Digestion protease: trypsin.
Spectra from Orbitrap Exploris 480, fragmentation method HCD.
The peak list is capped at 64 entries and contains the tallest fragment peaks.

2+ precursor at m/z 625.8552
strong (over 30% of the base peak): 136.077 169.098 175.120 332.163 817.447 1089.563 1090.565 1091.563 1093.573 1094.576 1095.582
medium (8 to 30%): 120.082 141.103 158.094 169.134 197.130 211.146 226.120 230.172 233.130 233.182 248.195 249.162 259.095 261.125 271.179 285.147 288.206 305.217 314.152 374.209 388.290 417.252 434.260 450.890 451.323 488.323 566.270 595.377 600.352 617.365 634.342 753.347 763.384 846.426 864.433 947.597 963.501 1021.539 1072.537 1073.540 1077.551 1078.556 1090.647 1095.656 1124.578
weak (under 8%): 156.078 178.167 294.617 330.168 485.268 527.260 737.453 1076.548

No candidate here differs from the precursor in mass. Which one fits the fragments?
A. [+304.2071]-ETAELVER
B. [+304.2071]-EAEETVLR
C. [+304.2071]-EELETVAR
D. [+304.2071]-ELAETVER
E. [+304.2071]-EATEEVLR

Answer: B

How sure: 99%
Annotation: 175.120 (y1) | 288.206 (y2) | 488.323 (y4) | 617.365 (y5) | 817.447 (y7) | 434.260 (b1) | 634.342 (b3) | 763.384 (b4) | 864.433 (b5) | 963.501 (b6) | 158.094 (y1-NH3) | 271.179 (y2-NH3) | 846.426 (b5-H2O) | 330.168 (int(ETV)) | 305.217 (whole tag)